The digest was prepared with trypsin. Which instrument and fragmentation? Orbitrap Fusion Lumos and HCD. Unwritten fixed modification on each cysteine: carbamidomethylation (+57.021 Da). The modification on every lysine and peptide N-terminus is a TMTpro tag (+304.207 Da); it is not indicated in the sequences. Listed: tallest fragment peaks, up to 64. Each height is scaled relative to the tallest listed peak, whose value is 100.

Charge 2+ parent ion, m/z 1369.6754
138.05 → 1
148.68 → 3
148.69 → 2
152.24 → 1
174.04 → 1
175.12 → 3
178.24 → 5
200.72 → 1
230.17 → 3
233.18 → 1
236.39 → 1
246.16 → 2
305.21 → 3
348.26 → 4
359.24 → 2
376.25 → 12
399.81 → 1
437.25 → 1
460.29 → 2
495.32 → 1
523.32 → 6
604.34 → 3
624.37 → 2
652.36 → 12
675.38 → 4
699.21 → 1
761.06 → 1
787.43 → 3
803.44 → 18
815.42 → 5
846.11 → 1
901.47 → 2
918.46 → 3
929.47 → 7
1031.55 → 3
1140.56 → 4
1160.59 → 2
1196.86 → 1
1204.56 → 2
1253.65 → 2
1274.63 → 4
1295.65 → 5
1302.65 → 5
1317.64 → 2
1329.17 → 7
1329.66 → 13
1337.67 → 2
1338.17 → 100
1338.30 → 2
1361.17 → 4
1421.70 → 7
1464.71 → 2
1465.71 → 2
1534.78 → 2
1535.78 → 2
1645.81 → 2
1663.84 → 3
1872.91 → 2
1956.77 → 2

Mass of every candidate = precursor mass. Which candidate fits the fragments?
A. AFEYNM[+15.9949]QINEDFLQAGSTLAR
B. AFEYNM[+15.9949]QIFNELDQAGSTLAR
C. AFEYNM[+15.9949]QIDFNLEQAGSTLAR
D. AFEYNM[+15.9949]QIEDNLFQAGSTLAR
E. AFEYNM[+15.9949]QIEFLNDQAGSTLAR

Answer: B, AFEYNM[+15.9949]QIFNELDQAGSTLAR.

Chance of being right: 99%
Labelled peaks: {"y1": 175.12, "y2": 246.16, "y3": 359.24, "y4": 460.29, "y6": 604.34, "y7": 675.38, "y8": 803.44, "y9": 918.46, "y10": 1031.55, "y11": 1160.59, "y12": 1274.63, "y13": 1421.70, "y14": 1534.78, "b1": 376.25, "b2": 523.32, "b3": 652.36, "b4": 815.42, "b5": 929.47, "b7": 1204.56, "b8": 1317.64, "b9": 1464.71, "y15-NH3": 1645.81, "b7-CH4SO": 1140.56, "b8-CH4SO": 1253.65, "a1": 348.26, "a2": 495.32, "a3": 624.37, "a4": 787.43, "a5": 901.47, "prec-CH4SO^2": 1337.67, "prec-NH3^2": 1361.17, "whole tag": 305.21, "b9 M+1": 1465.71, "y14 M+1": 1535.78}